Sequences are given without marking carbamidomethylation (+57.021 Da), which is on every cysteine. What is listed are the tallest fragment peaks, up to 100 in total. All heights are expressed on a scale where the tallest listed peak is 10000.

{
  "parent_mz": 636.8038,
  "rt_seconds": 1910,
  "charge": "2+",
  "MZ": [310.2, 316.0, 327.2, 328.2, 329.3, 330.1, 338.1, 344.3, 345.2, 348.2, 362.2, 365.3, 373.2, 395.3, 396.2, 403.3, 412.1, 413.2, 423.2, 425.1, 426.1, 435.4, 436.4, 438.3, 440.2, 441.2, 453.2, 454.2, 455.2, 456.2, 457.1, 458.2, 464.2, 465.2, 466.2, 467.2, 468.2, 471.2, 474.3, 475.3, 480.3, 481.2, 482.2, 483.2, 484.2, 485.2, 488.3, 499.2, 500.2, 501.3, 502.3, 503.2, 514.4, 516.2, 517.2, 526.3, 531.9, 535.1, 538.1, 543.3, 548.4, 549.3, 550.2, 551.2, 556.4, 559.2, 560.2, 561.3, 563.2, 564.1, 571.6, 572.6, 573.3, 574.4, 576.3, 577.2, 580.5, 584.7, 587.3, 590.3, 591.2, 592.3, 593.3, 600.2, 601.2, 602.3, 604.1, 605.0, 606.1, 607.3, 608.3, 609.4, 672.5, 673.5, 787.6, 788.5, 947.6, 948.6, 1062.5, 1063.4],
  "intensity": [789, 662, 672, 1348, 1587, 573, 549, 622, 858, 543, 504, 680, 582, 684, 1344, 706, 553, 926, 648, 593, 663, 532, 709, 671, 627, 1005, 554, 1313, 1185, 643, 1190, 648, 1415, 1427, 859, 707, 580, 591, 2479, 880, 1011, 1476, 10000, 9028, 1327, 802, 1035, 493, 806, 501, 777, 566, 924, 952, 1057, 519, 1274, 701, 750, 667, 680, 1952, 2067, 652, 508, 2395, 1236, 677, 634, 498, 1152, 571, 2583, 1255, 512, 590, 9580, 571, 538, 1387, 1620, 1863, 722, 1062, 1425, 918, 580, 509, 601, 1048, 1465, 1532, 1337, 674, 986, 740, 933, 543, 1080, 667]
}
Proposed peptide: LPDCDVVANNR, firm, 99%
Precursor mass error: +0.2 ppm | Taxon: Trypanosoma cruzi | Order not fixed by the main ion series: N9-R11
Peaks accounted for:
* 403.3 = y3
* 474.3 = y4
* 475.3 = y4 13C
* 531.9 = y9²⁺
* 573.3 = y5
* 574.4 = y5 13C
* 580.5 = y10²⁺
* 601.2 = b5
* 672.5 = y6
* 673.5 = y6 13C
* 787.6 = y7
* 947.6 = y8
* 948.6 = y8 13C
* 1062.5 = y9
* 1063.4 = y9 13C

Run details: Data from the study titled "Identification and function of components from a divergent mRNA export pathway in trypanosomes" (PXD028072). Material from Trypanosoma cruzi Dm28c was analysed. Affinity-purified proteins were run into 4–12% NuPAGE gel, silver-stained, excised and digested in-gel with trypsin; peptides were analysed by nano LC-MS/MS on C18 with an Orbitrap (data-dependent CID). Experimental condition: strain: Dm28c; treatment: pull-down bait TceIF4AIII. Digestion protease: trypsin. What were the spectra measured on? LTQ Orbitrap XL ETD. Low-resolution MS/MS; allow 0.5 m/z on fragment masses.